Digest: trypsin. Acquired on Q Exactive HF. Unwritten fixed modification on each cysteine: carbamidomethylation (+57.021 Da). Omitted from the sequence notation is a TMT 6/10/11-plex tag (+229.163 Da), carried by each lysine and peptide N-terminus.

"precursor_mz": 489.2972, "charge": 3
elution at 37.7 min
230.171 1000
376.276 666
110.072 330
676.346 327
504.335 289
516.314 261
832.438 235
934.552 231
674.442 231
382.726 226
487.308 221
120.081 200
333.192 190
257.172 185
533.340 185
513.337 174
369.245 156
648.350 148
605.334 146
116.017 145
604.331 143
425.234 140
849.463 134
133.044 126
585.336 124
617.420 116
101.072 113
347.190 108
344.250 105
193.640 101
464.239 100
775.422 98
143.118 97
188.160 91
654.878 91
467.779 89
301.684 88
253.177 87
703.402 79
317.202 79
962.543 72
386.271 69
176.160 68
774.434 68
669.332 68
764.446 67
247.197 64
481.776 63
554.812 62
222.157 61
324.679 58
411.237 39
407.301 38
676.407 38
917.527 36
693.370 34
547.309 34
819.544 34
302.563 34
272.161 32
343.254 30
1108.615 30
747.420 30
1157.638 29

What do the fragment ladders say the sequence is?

The neutral mass calculated from the precursor m/z 489.2972 and charge 3+ is 1464.870 Da.

y series, read from the C-terminus, starting from water plus a proton (19.018):
y1 376.276: +357.258 = K(+229.16)
y2 504.335: +128.059 = Q
y3 617.420: +113.085 = L/I
y4 674.442: +57.022 = G
From the final y ion to the full peptide (MH+): 791.44 = an unassigned stretch

b series (read from the N-terminus; start 1.007, a proton):
b1 386.271: +385.264 = R with the terminal +229.16
b2 533.340: +147.069 = F
b3 693.370: +160.030 = C(+57.02)
b 849.463: +156.093 = a gap (could be R, or G + V, in either order)
b 962.543: +113.080 = L/I
Whole peptide (MH+, less water) minus the last b ion: 485.32 = a gap (could be K(+229.16) + Q, in either order)

The complement of y 674.442 lies 99.07 from b 693.370: V

The spectrum is assigned to RFCVGLQK, calculated mass 1464.864 Da. The mass differences alone cannot distinguish L from I.

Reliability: confident
Peak assignments: 230.171 is whole tag; 376.276 is y1; 676.346 is b3-17; 504.335 is y2; 516.314 is b2-17; 832.438 is b5-17; 934.552 is a6; 674.442 is y4; 487.308 is y2-17; 120.081 is immonium F; 533.340 is b2; 425.234 is b5(2+); 849.463 is b5; 133.044 is immonium C(cam); 617.420 is y3; 101.072 is immonium Q; 347.190 is b3(2+); 193.640 is b1(2+); 962.543 is b6; 386.271 is b1; 774.434 is b4-18; 481.776 is b6(2+); 693.370 is b3